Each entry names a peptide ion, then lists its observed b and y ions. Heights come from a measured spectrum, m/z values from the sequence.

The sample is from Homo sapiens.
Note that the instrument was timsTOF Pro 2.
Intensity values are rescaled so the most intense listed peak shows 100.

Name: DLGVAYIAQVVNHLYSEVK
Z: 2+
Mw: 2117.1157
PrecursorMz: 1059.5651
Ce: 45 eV
mass: [385.2082,456.2453,462.2558,619.3086,625.3192,732.3926,738.4033,803.4298,989.5051,1187.6418]
y: [62,68,51,40,33,22,57,100,46,8]
ann: ["b4","b5","y4","b6","y5","b7","y6","b8","y8","y10"]

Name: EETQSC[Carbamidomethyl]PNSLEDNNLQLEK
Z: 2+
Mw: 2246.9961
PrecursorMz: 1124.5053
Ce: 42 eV
mass: [389.2395,488.1987,517.2980,575.2308,630.3821,735.2614,858.4680,946.3571,1033.3892,1102.5375,1146.4731,1302.6536,1504.5857,1513.7493]
y: [99,81,79,64,88,60,100,14,55,28,53,47,63,94]
ann: ["y3","b4","y4","b5","y5","b6","y7","b8","b9","y9","b10","y11","b13","y13"]

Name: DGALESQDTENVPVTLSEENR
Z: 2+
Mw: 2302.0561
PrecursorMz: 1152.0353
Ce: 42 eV
mass: [418.2045,486.2195,547.2471,634.2791,747.3632,848.4108,1044.5320,1160.4702,1257.6433,1259.5386]
y: [59,92,36,100,67,15,61,11,28,24]
ann: ["y3","b5","y4","y5","y6","y7","y9","b11","y11","b12"]

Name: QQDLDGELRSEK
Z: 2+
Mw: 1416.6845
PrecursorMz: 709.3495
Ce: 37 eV
mass: [372.1514,519.2885,600.2624,632.3726,761.4152,786.3264,818.4366,933.4636,1046.5476,1161.5746,1289.6332]
y: [85,76,65,68,50,19,100,79,36,46,35]
ann: ["b3","y4","b5","y5","y6","b7","y7","y8","y9","y10","y11"]